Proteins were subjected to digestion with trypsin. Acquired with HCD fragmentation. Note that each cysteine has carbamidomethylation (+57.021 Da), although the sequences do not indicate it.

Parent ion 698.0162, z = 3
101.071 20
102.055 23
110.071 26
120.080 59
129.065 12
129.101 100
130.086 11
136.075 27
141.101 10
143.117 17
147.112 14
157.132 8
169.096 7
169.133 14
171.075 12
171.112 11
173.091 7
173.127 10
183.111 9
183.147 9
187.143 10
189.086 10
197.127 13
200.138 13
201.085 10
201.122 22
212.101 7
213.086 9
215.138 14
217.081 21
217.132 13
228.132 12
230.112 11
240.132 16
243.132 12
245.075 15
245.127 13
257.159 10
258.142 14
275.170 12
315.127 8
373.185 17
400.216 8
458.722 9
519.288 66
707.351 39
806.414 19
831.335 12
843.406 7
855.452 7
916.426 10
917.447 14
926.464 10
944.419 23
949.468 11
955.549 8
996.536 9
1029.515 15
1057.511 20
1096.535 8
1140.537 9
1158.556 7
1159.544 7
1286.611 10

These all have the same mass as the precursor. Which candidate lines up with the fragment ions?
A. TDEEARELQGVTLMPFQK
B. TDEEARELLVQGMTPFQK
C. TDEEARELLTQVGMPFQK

Selected: C, TDEEARELLTQVGMPFQK. Matching the b and y ions to the spectrum gives 6 for A, 7 for B and 11 for C.

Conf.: near certain
Peak assignments: 101.071 [imm(Q)]; 102.055 [imm(E)]; 120.080 [imm(F)]; 129.101 [y1-H2O]; 130.086 [y1-NH3]; 147.112 [y1]; 189.086 [a2]; 217.081 [b2]; 257.159 [y2-H2O]; 258.142 [y2-NH3]; 275.170 [y2]; 373.185 [internal-PFQ]; 519.288 [y4]; 707.351 [y6]; 806.414 [y7]; 831.335 [b7]; 916.426 [a8]; 917.447 [y8-NH3]; 944.419 [b8]; 1029.515 [a9]; 1057.511 [b9]; 1140.537 [b10-H2O]; 1158.556 [b10]; 1286.611 [b11]